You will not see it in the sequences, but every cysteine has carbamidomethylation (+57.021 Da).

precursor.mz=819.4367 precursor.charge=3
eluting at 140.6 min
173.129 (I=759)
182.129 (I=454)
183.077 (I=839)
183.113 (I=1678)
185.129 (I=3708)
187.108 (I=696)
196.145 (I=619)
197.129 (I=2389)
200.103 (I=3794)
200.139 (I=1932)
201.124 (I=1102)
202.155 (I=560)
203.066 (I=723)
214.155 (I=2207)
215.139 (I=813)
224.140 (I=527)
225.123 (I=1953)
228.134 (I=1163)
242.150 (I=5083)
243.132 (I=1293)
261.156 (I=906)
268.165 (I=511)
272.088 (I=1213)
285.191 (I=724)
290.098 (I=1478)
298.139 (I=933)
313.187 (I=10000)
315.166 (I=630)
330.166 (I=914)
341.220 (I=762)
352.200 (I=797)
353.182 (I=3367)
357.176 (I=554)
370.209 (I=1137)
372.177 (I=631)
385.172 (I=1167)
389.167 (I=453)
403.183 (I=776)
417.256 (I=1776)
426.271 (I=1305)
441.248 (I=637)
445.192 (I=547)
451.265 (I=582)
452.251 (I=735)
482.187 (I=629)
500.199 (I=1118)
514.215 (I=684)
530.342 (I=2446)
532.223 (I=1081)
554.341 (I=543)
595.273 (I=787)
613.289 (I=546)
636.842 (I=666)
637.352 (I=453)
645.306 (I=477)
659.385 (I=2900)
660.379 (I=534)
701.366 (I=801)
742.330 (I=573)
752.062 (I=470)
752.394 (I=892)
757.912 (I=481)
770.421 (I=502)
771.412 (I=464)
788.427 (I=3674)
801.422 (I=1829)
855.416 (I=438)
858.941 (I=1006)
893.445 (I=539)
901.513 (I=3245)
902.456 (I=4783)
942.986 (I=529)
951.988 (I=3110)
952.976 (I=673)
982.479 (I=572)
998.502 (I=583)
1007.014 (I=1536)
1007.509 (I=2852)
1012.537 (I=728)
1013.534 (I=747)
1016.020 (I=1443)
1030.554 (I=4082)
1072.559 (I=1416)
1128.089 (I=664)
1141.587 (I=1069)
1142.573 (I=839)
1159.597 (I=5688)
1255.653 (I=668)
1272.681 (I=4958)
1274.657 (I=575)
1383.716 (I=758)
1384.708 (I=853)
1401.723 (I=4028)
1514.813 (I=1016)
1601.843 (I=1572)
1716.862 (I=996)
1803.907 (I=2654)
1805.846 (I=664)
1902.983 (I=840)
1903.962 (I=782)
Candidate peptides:
1) IAQLQVSDSLELEELEELRNK	0.99
Chemical formula: C105H178N28O39; Theoretical neutral mass: 2455.2806 Da; Bonds covered: 18 of 20; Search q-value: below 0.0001; From protein: DUF4476 domain-containing protein (CELE_R148.3, Q8ITY8); Position in protein: 708-728; Order not shown by the fragments: I1-A2, N20-K21
Peaks accounted for: 173.129 -> int(SL-CO), 183.113 -> int(SL-H2O), 185.129 -> b2, 187.108 -> int(VS), 200.103 -> int(AQ), 200.139 -> int(QV-CO), 201.124 -> int(SL), 203.066 -> int(SD), 214.155 -> int(QL-CO), 228.134 -> int(QV), 242.150 -> int(QL), 261.156 -> y2, 272.088 -> int(SDS-H2O), 285.191 -> a3, 290.098 -> int(SDS), 313.187 -> b3, 315.166 -> int(QVS), 330.166 -> int(SLE), 341.220 -> int(LQV), 370.209 -> int(QLQ), 372.177 -> int(ELE), 389.167 -> int(VSDS), 403.183 -> int(SDSL), 417.256 -> y3, 426.271 -> b4, 441.248 -> int(AQLQ), 445.192 -> int(DSLE), 530.342 -> y4, 636.842 -> y10^2+, 659.385 -> y5, 701.366 -> y11^2+, 757.912 -> y12^2+, 770.421 -> y6-H2O, 788.427 -> y6, 801.422 -> y13^2+, 858.941 -> y14^2+, 893.445 -> y15-H2O^2+, 901.513 -> y7, 902.456 -> y15^2+, 942.986 -> y16-H2O^2+, 951.988 -> y16^2+, 1007.014 -> y17-H2O^2+, 1007.509 -> y17-NH3^2+, 1012.537 -> y8-H2O, 1013.534 -> y8-NH3, 1016.020 -> y17^2+, 1030.554 -> y8, 1072.559 -> y18^2+, 1141.587 -> y9-H2O, 1142.573 -> y9-NH3, 1159.597 -> y9, 1255.653 -> y10-NH3, 1272.681 -> y10, 1383.716 -> y11-H2O, 1384.708 -> y11-NH3, 1401.723 -> y11, 1514.813 -> y12, 1601.843 -> y13, 1716.862 -> y14, 1803.907 -> y15, 1902.983 -> y16

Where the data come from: Organisms in this study: Caenorhabditis elegans and Homo sapiens. Cleaved with trypsin. Fragment spectra were generated by HCD and measured on Q Exactive HF.